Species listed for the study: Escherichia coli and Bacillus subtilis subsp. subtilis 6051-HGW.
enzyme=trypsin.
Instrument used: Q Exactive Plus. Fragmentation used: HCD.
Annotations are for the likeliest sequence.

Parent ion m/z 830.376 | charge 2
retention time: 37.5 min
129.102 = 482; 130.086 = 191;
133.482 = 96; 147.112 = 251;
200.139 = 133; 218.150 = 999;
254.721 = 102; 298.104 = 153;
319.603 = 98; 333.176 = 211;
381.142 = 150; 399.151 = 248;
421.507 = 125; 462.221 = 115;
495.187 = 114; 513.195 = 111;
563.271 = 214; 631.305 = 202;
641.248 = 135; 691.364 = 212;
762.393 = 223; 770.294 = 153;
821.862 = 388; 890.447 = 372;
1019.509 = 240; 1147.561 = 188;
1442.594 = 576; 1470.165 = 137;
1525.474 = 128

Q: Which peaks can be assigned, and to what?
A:
ion	m/z
y1-H2O	129.102
y1-NH3	130.086
y1	147.112
y2-H2O	200.139
y2	218.150
b3	298.104
y3	333.176
b4-H2O	381.142
b4	399.151
y4	462.221
b5-H2O	495.187
b5	513.195
y5	563.271
y11^2+	631.305
b6	641.248
y6	691.364
y7	762.393
b7	770.294
precursor-NH3^2+	821.862
y8	890.447
y9	1019.509
y10	1147.561
b13	1442.594

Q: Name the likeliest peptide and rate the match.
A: {"(-17.03)-QADTNQEQAKTEDAK": "confident"}

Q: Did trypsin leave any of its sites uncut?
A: No cut occurred after K10, so the count is 1.

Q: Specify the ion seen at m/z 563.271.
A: The peak at m/z 563.271 belongs to y5, i.e. the last 5 residues (TEDAK), charge 1+.